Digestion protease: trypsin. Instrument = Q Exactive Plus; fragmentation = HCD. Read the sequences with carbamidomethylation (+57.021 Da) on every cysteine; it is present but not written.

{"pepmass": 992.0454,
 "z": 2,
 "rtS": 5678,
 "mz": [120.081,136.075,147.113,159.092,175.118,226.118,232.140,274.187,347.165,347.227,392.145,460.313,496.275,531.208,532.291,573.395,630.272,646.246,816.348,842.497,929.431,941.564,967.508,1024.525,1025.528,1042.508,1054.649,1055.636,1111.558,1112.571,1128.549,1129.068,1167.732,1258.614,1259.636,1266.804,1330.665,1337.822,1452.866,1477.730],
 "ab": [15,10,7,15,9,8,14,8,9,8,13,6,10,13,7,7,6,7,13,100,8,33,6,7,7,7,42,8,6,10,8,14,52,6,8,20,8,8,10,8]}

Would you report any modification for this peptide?
No, none.

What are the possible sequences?
WSEQDAVILVPGDIISIK
Confidence: 0.99

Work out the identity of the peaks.
  147.11 y1
  347.23 y3
  460.31 y4
  573.40 y5
  842.50 y8
  941.56 y9
  1054.65 y10
  1167.73 y11
  1266.80 y12
  1452.87 y14
  646.25 b5
  816.35 b7
  929.43 b8
  1042.51 b9
  496.28 internal PGDII
  159.09 imm W

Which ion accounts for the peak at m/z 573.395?
mz=573.395; ion=y5; description=the last 5 residues (IISIK), charge 1+